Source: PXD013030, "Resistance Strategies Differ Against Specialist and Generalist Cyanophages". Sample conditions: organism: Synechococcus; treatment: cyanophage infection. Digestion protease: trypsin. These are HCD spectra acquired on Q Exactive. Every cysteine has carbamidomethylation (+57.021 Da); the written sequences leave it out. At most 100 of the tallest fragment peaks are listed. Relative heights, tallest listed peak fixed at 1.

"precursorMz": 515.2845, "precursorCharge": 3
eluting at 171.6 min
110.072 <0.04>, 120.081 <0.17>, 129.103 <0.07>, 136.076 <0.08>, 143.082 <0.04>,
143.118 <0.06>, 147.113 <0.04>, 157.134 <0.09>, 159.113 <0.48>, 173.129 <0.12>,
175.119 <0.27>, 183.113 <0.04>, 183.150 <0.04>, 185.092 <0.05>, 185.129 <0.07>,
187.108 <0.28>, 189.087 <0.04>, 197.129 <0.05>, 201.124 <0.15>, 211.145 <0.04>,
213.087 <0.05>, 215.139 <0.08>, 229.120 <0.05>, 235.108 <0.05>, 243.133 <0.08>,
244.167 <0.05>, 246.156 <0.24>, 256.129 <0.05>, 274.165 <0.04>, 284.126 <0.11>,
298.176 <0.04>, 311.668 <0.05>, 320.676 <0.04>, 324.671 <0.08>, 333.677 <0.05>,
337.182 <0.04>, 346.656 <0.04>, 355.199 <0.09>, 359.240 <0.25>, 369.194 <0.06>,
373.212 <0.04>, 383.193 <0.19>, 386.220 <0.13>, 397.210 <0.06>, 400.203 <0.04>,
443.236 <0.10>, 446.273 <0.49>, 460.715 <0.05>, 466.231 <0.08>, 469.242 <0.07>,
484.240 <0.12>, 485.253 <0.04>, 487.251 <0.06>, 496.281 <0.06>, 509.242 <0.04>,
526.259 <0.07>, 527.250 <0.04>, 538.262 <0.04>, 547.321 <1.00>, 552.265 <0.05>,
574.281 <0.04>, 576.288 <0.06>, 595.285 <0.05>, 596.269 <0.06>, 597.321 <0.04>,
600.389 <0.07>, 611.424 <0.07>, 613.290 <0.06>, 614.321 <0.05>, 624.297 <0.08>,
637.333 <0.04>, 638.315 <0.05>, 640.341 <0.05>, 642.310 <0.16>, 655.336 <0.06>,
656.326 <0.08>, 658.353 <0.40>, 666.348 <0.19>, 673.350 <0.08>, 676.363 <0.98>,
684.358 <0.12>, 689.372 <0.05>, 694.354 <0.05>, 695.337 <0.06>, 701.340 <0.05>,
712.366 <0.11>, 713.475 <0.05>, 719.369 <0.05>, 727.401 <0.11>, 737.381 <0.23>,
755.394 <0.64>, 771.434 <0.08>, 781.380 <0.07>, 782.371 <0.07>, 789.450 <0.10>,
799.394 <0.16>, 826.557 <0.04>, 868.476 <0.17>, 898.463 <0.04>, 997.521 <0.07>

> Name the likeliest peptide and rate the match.
LPGEVTSAIETSLAR, confident, 98%

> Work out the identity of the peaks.
internal AI-CO at 157.134; internal VT-CO at 173.129; y1 at 175.119; internal VT-H2O at 183.113; a2 at 183.150; internal AI at 185.129; internal TS at 189.087; internal VT at 201.124; b2 at 211.145; internal IE-CO at 215.139; internal EV at 229.120; internal IE at 243.133; y2 at 246.156; y5^2+ at 274.165; internal PGE at 284.126; y3 at 359.240; internal TSAI at 373.212; internal PGEV at 383.193; y7-H2O^2+ at 386.220; b4 at 397.210; y4 at 446.273; internal PGEVT at 484.240; b5 at 496.281; y5 at 547.321; b6 at 597.321; y6-H2O at 658.353; b7-H2O at 666.348; y6 at 676.363; b7 at 684.358; a8 at 727.401; b8-H2O at 737.381; b8 at 755.394; y7-H2O at 771.434; y7 at 789.450; b9 at 868.476; b10 at 997.521